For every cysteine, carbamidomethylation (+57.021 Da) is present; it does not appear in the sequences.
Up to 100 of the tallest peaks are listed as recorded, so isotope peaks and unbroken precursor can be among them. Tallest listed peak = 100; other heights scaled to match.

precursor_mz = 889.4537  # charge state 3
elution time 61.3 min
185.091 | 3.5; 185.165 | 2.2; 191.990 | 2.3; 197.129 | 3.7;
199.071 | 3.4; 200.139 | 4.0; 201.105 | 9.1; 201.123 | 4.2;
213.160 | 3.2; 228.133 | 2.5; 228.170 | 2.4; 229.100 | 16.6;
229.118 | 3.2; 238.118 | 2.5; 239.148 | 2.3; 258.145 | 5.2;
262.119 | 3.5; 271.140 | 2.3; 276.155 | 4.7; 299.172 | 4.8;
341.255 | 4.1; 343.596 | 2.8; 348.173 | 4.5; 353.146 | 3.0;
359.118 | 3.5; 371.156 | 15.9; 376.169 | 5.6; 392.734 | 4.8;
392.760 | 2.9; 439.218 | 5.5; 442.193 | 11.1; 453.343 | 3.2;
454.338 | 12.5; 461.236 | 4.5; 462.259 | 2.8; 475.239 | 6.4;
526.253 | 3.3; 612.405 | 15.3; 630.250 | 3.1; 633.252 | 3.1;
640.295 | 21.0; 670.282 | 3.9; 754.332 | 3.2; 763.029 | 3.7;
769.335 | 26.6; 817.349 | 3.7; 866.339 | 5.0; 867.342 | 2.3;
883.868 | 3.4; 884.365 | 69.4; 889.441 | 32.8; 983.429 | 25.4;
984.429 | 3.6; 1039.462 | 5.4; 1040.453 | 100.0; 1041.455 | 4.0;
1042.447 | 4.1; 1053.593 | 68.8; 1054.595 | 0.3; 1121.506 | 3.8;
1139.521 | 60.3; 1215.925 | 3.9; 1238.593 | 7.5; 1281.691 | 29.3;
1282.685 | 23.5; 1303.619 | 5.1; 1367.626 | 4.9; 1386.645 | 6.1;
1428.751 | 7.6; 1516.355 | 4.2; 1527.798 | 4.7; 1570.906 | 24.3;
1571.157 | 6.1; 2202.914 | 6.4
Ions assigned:
* 185.091 = int PS
* 185.165 = int VI-CO
* 201.105 = int PM-CO
* 201.123 = int IS
* 213.160 = int VI
* 228.170 = b2
* 229.100 = int PM
* 258.145 = y2-H2O
* 276.155 = y2
* 341.255 = b3
* 359.118 = int N(deam)EN
* 371.156 = int PSAD
* 376.169 = y6-H2O 2+
* 439.218 = y3
* 442.193 = int PSADA
* 454.338 = b4
* 475.239 = int PMFV
* 526.253 = y4
* 612.405 = b6
* 640.295 = y5
* 769.335 = y6
* 884.365 = y7
* 983.429 = y8
* 984.429 = y8 isotope
* 1040.453 = y9
* 1041.455 = y9 isotope
* 1053.593 = b11
* 1054.595 = b11 isotope
* 1121.506 = y10-H2O
* 1139.521 = y10
* 1238.593 = y11
* 1281.691 = b13
* 1282.685 = b13 isotope
* 1428.751 = b14
Candidate peptides:
- KVIISAPSADAPMFVVGVN(deam)ENSYEK	secure
Mods: deamidation on N19; Elemental formula: C119H188N28O39S; Calculated monoisotopic mass: 2665.3309 Da; Matched intensity: 74%; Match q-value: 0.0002; Neutral mass: 2665.339 Da

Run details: The sample derives from Schistosoma mansoni. Experimental condition: material: esophageal fragment; time: adult, 45 days after mouse infection. The digestion used trypsin.